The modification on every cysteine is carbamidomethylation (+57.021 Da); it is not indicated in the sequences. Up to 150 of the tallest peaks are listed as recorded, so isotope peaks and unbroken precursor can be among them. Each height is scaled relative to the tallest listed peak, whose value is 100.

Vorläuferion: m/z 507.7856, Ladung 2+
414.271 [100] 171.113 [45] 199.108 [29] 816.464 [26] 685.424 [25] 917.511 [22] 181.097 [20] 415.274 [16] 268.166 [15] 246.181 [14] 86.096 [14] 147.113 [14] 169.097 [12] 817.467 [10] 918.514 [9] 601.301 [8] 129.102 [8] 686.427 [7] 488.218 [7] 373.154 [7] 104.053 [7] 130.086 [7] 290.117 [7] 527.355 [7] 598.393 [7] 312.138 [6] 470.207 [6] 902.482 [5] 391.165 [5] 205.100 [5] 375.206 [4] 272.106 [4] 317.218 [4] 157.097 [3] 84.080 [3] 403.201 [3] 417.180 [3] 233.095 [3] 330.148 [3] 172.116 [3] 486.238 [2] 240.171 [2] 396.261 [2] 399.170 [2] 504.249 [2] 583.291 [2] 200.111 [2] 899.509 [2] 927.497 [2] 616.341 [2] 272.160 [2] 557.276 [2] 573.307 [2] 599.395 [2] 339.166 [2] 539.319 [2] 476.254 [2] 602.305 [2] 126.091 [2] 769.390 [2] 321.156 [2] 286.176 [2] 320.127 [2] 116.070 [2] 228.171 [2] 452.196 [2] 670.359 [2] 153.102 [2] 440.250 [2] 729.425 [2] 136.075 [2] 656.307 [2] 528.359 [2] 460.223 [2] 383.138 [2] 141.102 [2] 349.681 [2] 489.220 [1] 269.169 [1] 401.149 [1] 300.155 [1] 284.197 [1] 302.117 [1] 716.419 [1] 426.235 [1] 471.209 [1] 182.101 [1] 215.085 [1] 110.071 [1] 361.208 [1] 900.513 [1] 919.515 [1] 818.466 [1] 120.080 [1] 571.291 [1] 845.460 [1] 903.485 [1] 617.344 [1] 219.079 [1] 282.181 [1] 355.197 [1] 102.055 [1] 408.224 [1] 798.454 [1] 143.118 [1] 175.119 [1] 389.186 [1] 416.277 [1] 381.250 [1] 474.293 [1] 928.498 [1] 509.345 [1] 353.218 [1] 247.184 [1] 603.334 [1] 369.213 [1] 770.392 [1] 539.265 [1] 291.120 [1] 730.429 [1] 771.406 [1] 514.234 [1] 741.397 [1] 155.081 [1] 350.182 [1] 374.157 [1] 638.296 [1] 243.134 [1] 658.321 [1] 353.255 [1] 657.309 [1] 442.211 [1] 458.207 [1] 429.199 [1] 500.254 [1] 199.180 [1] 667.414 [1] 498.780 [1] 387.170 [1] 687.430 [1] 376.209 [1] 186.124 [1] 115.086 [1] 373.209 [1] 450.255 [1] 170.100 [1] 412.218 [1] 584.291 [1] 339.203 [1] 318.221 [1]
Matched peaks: 84.080 Imm-K-NH3, 86.096 Imm-L/I, 104.053 Imm-M, 129.102 y1-H2O+, 130.086 y1-NH3+, 141.102 int PA-CO, 147.113 y1+, 169.097 int PA, 170.100 int PA 13C, 171.113 a2+, 172.116 a2+ 13C, 181.097 b2-H2O+, 182.101 b2-H2O+ 13C, 199.108 b2+, 200.111 b2+ 13C, 205.100 int TM-CO, 215.085 int TM-H2O, 219.079 int MS, 228.171 y2-H2O+, 233.095 int TM, 246.181 y2+, 247.184 y2+ 13C, 268.166 int PAV, 269.169 int PAV 13C, 272.106 int MSA-H2O, 272.160 int SAI, 282.181 int AIP, 290.117 int MSA, 291.120 int MSA 13C, 302.117 int TMS-H2O, 312.138 b3-H2O+, 317.218 y3+, 318.221 y3+ 13C, 320.127 int TMS, 330.148 b3+, 353.218 int AIPA, 369.213 int SAIP, 381.250 int IPAV, 389.186 a4+, 391.165 int TMSA, 396.261 y4-H2O+, 399.170 b4-H2O+, 403.201 int MSAI, 414.271 y4+, 415.274 y4+ 13C, 416.277 y4+ 13C2, 417.180 b4+, 450.255 y9-H2O++, 460.223 a5+, 470.207 b5-H2O+, 471.209 b5-H2O+ 13C, 488.218 b5+, 489.220 b5+ 13C, 498.780 p-H2O++, 527.355 y5+, 528.359 y5+ 13C, 573.307 a6+, 583.291 b6-H2O+, 584.291 b6-H2O+ 13C, 598.393 y6+, 599.395 y6+ 13C, 601.301 b6+, 602.305 b6+ 13C, 667.414 y7-H2O+, 685.424 y7+, 686.427 y7+ 13C, 687.430 y7+ 13C2, 741.397 a8+, 769.390 b8+, 770.392 b8+ 13C, 798.454 y8-H2O+, 816.464 y8+, 817.467 y8+ 13C, 818.466 y8+ 13C2, 899.509 y9-H2O+, 900.513 y9-H2O+ 13C, 917.511 y9+, 918.514 y9+ 13C, 919.515 y9+ 13C2
Top candidate: PTMSAIPAVK - 0.99
Modifications: none; Theoretical neutral mass: 1013.5580 Da; Error: -1.3 ppm; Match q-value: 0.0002; Measured neutral mass: 1013.557 Da; Termini: one end was not made by the enzyme; Order not shown by the fragments: none

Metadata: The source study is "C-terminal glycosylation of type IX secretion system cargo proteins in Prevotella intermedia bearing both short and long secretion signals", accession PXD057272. The origin of the sample is Prevotella intermedia ATCC 25611 = DSM 20706. Conditions of this sample: strain: ATCC 25611; medium: brain-heart infusion and tryptic soy broth with hemin, vitamin K and cysteine; time: 24 h growth. Proteins were proteolysed with trypsin. Instrument = Orbitrap Fusion Lumos.